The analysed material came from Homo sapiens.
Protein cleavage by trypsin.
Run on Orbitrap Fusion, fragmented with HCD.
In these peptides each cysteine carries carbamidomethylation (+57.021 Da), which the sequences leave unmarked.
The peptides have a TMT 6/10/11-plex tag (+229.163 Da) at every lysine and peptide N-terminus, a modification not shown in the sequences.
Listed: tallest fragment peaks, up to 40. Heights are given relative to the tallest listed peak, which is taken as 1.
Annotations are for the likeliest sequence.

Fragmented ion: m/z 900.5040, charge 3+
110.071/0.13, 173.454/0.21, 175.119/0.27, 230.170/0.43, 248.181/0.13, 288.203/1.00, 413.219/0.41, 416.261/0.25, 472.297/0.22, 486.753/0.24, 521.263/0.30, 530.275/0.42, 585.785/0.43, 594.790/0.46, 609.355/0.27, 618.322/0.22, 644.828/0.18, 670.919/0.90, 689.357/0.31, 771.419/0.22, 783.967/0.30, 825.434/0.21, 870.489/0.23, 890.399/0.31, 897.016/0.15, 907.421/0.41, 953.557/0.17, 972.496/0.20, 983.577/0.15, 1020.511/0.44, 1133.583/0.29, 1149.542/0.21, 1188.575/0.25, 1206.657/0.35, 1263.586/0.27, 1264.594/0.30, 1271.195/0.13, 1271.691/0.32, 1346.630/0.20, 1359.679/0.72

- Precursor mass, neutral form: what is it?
  That works out to 2698.490 Da: (m/z − 1.00728) × 3.

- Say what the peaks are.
  y1 +R (175.12), y2 +L (288.20), y9 (1133.58), y11 +PE (1359.68), b3 +NAD (530.28), b5 +LQ (771.42), b6 +V (870.49), b7 +L (983.58), b8(2+) +K (670.92), b10(2+) +PE (783.97), b12(2+) +PE (897.02), b13(2+) +L (953.56), b17(2+) (1206.66), whole tag (230.17)

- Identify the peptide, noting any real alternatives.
    NADLQVLKPEPELVYEDLR 0.99